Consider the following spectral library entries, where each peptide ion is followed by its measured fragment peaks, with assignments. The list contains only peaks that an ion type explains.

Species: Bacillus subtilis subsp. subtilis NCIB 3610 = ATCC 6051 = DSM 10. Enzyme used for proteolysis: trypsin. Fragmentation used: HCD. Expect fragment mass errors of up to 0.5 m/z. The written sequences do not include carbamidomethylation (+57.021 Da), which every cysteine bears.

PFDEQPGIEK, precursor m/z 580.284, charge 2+
217.1 95 a(2)
245.1 33 b(2)
258.1 27 y(2)-H2O
263.1 14 y(5)-H2O(2+)
276.2 18 y(2)
360.1 32 b(3)
389.1 7 y(3)
446.2 7 y(4)
461.2 5 a(4)
489.2 16 b(4)
525.2 10 y(5)-H2O
543.2 100 y(5)
544.2 24 y(5) M+1
571.2 11 precursor-H2O(2+)
617.2 15 b(5)
653.2 5 y(6)-H2O
654.3 13 y(6)-NH3
771.2 9 b(7)
782.4 6 y(7)-H2O
800.4 17 y(7)
915.4 57 y(8)
916.5 25 y(8) M+1
1062.4 41 y(9)
1063.5 18 y(9) M+1
Match confidence: 0.99

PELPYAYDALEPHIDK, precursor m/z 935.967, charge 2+
227.1 100 b(2)
262.1 8 y(2)
312.1 2 a(3)
340.2 37 b(3)
375.2 9 y(3)
376.2 3 y(3) M+1
437.2 3 b(4)
512.2 7 y(4)
572.2 3 a(5)
600.2 2 b(5)
609.3 57 y(5)
610.3 28 y(5) M+1
671.4 3 b(6)
720.3 4 y(6)-H2O
738.3 6 y(6)
739.3 3 y(6) M+1
766.9 15 y(13)(2+)
851.4 3 y(7)
922.5 8 y(8)
1037.4 8 y(9)
Match confidence: 0.99

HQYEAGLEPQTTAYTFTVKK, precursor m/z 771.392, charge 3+
249.1 19 b(2)-NH3
257.2 7 y(2)-H2O
258.2 8 y(2)-NH3
266.1 53 b(2)
275.2 29 y(2)
374.2 7 y(3)
411.1 17 b(3)-H2O
429.2 13 b(3)
475.2 19 y(4)
558.2 24 b(4)
559.2 7 b(4) M+1
622.4 17 y(5)
629.3 16 b(5)
686.2 52 b(6)
687.4 16 b(6) M+1
693.0 45 y(12)(2+)
723.4 23 y(6)
724.3 6 y(6) M+1
782.3 8 b(7)-NH3
799.3 59 b(7)
800.3 18 b(7) M+1
886.4 30 y(7)
887.4 10 y(7) M+1
911.3 9 b(8)-NH3
928.4 100 b(8)
929.5 30 b(8) M+1
1058.5 22 y(9)
1059.4 9 y(9) M+1
1159.6 33 y(10)
1160.7 25 y(10) M+1
Match confidence: 0.99

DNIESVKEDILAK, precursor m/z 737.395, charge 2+
201.2 8 y(2)-NH3
212.1 7 b(2)-H2O
218.1 33 y(2)
230.1 100 b(2)
314.2 21 y(3)-NH3
331.2 15 y(3)
343.1 19 b(3)
444.2 15 y(4)
472.1 13 b(4)
542.1 9 b(5)-NH3
559.2 18 b(5)
623.1 12 y(11)(2+)
679.9 31 y(12)(2+)
688.3 20 y(6)
689.3 7 y(6) M+1
816.5 24 y(7)
915.4 10 b(8)
1002.4 22 y(9) or a(9)
1030.4 14 b(9)
1113.5 7 y(10)-H2O
1131.6 22 y(10)
1132.6 7 y(10) M+1
1143.5 10 b(10)
Match confidence: 0.99

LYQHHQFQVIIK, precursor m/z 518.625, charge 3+
242.1 9 y(2)-H2O
249.2 92 a(2)
260.2 44 y(2)
373.2 16 y(3)
404.1 22 b(6)(2+)
472.3 9 y(4)
477.9 16 b(7)(2+)
507.1 32 y(8)(2+)
542.1 100 b(4) or b(8)(2+)
575.7 49 y(9)(2+)
591.6 71 b(9)(2+)
600.3 9 y(5)
679.2 9 b(5)
721.4 74 y(11)(2+)
747.3 11 y(6)
875.4 13 y(7)
1012.5 17 y(8)
1013.6 14 y(8) M+1
1181.6 10 b(9)
Match confidence: 0.99